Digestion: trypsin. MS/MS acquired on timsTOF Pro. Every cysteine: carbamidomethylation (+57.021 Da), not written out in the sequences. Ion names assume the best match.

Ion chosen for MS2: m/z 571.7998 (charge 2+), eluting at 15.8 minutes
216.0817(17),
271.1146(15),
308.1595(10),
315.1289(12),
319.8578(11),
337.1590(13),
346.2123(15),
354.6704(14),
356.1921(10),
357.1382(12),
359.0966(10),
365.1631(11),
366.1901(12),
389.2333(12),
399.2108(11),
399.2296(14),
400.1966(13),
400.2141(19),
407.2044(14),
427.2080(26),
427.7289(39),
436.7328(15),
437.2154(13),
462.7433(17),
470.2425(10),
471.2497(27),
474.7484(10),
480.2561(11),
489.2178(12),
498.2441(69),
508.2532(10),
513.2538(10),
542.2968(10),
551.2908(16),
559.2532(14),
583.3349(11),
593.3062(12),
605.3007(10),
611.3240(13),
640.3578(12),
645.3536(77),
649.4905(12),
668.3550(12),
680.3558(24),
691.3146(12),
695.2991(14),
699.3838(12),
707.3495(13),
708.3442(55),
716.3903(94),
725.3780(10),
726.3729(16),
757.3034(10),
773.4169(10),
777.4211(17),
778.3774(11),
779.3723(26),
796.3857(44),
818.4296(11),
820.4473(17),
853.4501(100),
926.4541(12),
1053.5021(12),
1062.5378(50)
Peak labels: 645.3536: y7; 716.3903: y8; 853.4501: y9; 462.7433: y10++; 427.2080: b4; 498.2441: b5; 611.3240: b6; 668.3550: b7; 779.3723: b8-H2O; 399.2108: a4; 583.3349: a6; 640.3578: a7; 315.1289: int(GEAG)
Sequence: AFAHALGEAGAK, probability 0.99
Chemical formula: C51H79N15O15 | Error: -2.6 ppm | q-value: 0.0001 | Order taken from the database: A1-F2, E8-K12